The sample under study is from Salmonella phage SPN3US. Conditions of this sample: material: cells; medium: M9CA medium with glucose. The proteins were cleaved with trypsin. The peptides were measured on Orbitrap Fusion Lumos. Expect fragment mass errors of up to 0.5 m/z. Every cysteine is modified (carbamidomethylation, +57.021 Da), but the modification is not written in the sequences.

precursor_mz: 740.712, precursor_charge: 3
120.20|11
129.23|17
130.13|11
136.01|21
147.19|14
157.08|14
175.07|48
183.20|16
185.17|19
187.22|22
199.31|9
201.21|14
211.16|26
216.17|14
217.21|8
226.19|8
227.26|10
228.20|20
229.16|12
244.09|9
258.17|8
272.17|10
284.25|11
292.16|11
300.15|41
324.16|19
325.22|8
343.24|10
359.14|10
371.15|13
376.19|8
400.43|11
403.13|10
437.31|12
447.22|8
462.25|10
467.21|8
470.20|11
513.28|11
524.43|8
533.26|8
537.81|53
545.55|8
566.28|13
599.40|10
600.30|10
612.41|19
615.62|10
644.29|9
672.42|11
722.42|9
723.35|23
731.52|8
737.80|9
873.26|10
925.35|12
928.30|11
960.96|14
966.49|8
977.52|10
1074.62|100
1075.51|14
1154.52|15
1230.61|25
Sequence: ADLASQCMLGVPSYDRPLVK, 99%
Modifications: only the fixed ones; Share of listed intensity explained: 41%; Cleavages seen: 10 of 19; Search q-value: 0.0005; Residues the ladder does not order: A1-L3, S5-M8, S13-D15, R16-P17, L18-V19
Ions assigned: y1 (147.19); y3 (359.14); y5 (612.41); y8 (977.52); y9 (1074.62); y9²⁺ (537.81); y11 (1230.61); y12²⁺ (672.42); y16²⁺ (925.35); y17²⁺ (960.96); b3 (300.15); b4 (371.15); b10²⁺ (524.43); y2-H2O (228.20); a3 (272.17); a4 (343.24); Imm-Y (136.01); y9+i (1075.51)